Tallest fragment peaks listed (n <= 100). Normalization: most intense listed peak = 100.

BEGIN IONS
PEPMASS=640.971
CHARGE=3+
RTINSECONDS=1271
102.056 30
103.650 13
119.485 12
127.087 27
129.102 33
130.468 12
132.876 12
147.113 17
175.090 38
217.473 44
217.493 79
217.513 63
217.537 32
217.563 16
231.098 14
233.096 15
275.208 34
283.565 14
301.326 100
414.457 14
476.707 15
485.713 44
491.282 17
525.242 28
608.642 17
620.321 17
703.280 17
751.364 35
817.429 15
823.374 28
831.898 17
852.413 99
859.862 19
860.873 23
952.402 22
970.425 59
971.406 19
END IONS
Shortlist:
1) EEQRPSNEVTMETDKK (99%)
Modifications: none
Calculated monoisotopic mass: 1919.8895 Da
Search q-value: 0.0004
Protein's organism: Mus musculus
Neutral mass: 1919.891 Da
Order not fixed by the main ion series: E1-E8, T13-D14
Fragment annotation: 852.41 [y7]; 970.43 [b8]; 485.71 [b8 2+]; 751.36 [y6]; 275.21 [y2]; 129.10 [y1-H2O]; 102.06 [a1]; 525.24 [b4-H2O]; 823.37 [b7-H2O]; 952.40 [b8-H2O]; 491.28 [y4]; 147.11 [y1]; 620.32 [y5]; 233.10 [internal TM]; 476.71 [b8-H2O 2+]; 231.10 [a2]

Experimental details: Taxon: Mus musculus. Experimental condition: strain: C57BL/10J; extract: SDS lysate, MED FASP LysC and trypsin digest. The sample was digested using trypsin. Acquisition: HCD on Q Exactive HF.